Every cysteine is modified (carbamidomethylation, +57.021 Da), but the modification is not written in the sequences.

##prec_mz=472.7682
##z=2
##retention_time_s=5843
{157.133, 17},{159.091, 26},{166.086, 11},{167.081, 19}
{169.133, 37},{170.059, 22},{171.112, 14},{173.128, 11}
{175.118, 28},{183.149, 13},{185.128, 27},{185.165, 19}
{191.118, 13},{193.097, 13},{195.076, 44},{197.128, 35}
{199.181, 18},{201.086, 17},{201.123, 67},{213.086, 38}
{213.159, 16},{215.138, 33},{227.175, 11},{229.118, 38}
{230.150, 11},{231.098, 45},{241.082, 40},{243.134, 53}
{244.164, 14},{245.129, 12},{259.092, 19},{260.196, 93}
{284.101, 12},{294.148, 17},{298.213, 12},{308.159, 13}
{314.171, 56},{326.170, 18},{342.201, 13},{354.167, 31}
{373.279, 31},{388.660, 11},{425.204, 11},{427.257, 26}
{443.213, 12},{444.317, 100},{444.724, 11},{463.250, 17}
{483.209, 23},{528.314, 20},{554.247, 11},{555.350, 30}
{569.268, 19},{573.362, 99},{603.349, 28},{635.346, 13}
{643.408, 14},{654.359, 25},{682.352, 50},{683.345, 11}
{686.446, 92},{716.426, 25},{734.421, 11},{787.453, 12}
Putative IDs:
* EELEALLK (confidence 0.99)
Modifications: none
Calculated monoisotopic mass: 943.5226 Da
Precursor mass error: -0.8 ppm
Cleavages seen: 5 of 7
Organism: Aquifex aeolicus
Order taken from the database: L7-K8
Identified fragments:
mz,ion
231.098,a2
241.082,b2-18
259.092,b2
260.196,y2
298.213,int ALL
314.171,int LEA
354.167,b3-18
373.279,y3
427.257,int LEAL
443.213,int ELEA
444.317,y4
483.209,b4-18
554.247,b5-18
555.350,y5-18
573.362,y5
686.446,y6

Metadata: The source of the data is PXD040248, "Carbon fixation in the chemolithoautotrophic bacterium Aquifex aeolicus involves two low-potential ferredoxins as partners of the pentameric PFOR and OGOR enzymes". Species: Aquifex aeolicus. Conditions of this sample: strain: VF5; material: cells; medium: SME mineral medium with thiosulfate under H2/CO2; time: late exponential phase; extract: total protein extract (5% SDS), S-Trap digestion. The enzyme used for digestion was trypsin. Fragmentation was carried out by HCD, with Q Exactive as the instrument.